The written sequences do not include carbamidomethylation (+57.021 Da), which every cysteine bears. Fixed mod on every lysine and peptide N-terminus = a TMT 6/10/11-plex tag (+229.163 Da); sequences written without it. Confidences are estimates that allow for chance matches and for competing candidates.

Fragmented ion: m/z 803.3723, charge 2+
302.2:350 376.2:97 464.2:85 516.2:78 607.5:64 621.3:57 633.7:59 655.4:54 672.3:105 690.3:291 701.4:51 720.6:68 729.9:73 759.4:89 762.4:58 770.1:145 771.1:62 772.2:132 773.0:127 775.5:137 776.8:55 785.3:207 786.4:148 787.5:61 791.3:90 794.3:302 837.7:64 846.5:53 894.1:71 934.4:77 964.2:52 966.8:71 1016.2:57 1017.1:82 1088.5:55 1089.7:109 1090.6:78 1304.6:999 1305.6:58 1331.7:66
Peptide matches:
* SGAGTEDSPCIPW - 0.70
Neutral mass: 1604.730 Da
Assignments:
302.2 350 y2
376.2 97 ?
464.2 85 ?
516.2 78 ?
607.5 64 ?
621.3 57 ?
633.7 59 ?
655.4 54 y5-NH3
672.3 105 y5
690.3 291 ?
701.4 51 ?
720.6 68 ?
729.9 73 ?
759.4 89 y6
762.4 58 ?
770.1 145 ?
771.1 62 ?
772.2 132 ?
773.0 127 ?
775.5 137 ?
776.8 55 ?
785.3 207 ?
786.4 148 ?
787.5 61 ?
791.3 90 ?
794.3 302 parent-H2O++
837.7 64 ?
846.5 53 ?
894.1 71 ?
934.4 77 b8
964.2 52 ?
966.8 71 ?
1016.2 57 ?
1017.1 82 ?
1088.5 55 ?
1089.7 109 ?
1090.6 78 ?
1304.6 999 b11
1305.6 58 b11 13C
1331.7 66 ?

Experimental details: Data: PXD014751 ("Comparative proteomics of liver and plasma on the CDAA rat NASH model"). The origin of the sample is Rattus norvegicus. Experimental condition: strain: Han Wistar (RjHan:WI); time: 12 weeks on diet; diet: CDAA and CSAA animals mixed in one TMT plex. Enzyme: trypsin. The spectra come from Orbitrap Fusion Lumos, and fragmentation was by CID. MS2 resolution: low (0.5 m/z tolerance).